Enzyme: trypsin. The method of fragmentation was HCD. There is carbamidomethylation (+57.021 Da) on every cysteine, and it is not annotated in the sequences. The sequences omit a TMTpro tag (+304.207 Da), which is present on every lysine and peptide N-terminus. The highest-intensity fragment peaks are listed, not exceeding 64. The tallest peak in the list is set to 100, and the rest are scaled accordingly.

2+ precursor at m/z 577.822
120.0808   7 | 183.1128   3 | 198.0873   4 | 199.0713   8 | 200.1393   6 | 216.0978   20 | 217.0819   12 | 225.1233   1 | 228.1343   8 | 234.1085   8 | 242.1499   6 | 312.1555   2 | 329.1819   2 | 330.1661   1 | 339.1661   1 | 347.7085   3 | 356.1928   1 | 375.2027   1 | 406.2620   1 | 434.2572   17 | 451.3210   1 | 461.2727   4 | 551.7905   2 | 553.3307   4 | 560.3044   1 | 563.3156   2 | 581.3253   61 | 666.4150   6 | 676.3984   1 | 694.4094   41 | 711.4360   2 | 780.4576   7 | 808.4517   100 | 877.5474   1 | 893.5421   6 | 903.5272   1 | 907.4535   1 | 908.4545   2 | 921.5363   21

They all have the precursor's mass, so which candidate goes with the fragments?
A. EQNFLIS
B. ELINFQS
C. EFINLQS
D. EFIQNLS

Chosen: C (EFINLQS).

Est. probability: 98%
Assignments: [(234.1085, "y2"), (434.2572, "b1"), (581.3253, "b2"), (694.4094, "b3"), (808.4517, "b4"), (921.5363, "b5"), (216.0978, "y2-H2O"), (217.0819, "y2-NH3"), (329.1819, "y3-H2O"), (330.1661, "y3-NH3"), (563.3156, "b2-H2O"), (676.3984, "b3-H2O"), (903.5272, "b5-H2O"), (406.2620, "a1"), (553.3307, "a2"), (666.4150, "a3"), (780.4576, "a4"), (893.5421, "a5"), (200.1393, "int(IN-CO)"), (228.1343, "int(IN)"), (242.1499, "int(LQ)"), (356.1928, "int(NLQ)"), (375.2027, "int(FIN)"), (120.0808, "imm. F")]